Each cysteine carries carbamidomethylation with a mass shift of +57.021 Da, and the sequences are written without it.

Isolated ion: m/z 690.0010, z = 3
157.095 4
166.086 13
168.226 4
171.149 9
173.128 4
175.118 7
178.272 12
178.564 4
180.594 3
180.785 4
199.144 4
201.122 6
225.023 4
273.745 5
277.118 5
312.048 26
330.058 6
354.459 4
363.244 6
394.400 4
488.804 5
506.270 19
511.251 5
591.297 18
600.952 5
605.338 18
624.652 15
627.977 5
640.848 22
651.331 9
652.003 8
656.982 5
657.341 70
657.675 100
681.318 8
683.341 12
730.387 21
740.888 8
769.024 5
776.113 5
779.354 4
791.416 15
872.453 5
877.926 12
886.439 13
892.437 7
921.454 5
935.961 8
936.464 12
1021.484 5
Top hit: unidentified

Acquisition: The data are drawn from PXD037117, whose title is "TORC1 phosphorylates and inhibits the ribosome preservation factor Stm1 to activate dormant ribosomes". Species listed for the study: Saccharomyces cerevisiae and Homo sapiens. Sample conditions: extract: phosphopeptides (Fe(III)-IMAC enrichment). Mass spectrometer used: Orbitrap Fusion Lumos.